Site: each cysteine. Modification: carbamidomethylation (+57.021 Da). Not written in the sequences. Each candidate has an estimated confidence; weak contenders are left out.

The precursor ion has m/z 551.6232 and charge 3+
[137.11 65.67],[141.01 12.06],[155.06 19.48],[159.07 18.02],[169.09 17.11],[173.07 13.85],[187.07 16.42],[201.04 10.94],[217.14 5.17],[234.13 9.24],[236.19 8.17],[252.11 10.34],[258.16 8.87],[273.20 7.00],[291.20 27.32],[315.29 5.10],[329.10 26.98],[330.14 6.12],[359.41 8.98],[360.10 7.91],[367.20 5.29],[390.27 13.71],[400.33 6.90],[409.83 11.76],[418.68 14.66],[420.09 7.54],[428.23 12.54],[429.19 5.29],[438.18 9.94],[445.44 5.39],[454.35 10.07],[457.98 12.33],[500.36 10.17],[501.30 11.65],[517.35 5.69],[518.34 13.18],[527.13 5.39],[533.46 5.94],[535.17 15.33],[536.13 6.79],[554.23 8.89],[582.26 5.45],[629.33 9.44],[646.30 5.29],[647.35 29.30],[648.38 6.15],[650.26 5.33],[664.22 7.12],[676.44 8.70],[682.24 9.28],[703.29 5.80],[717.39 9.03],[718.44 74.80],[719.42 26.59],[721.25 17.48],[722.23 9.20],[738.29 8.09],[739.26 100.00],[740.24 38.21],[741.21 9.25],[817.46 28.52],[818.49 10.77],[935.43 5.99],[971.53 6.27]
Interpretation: GEDK(+8.01)DEGPVAEQVK(+8.01)K(+8.01)
Estimated confidence: 99%
Other contenders: none found
Formula: C50[13C]18H113N13[15N]6O27
Cleavages seen: 12 of 14
Measured neutral mass: 1651.848 Da
Order not shown by the fragments: G1-E2, D5-E6
Fragment assignments:
y1-H2O	137.11
y1	155.06
a2	159.07
b2-H2O	169.09
b2	187.07
y2	291.20
y3	390.27
b8++	418.68
b4-H2O	420.09
b4	438.18
y8++	457.98
y4-H2O or b14+++	500.36
y4-NH3	501.30
y4	518.34
b5-H2O	535.17
y5-H2O	629.33
y5	647.35
y5 13C	648.38
b6-H2O	664.22
y12++	676.44
b6	682.24
y6	718.44
y6 13C	719.42
b7-H2O	721.25
b7-H2O 13C	722.23
b7	739.26
b7 13C	740.24
y7	817.46
y7 13C	818.49
b9	935.43
y9	971.53

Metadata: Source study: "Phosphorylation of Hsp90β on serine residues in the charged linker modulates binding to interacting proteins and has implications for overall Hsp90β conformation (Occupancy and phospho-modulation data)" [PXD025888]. Sample species: Homo sapiens. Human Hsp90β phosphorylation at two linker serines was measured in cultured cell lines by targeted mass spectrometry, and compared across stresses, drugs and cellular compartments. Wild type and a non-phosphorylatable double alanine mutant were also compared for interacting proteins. Instrument | Orbitrap Fusion. Fragment m/z values are accurate only to about 0.5.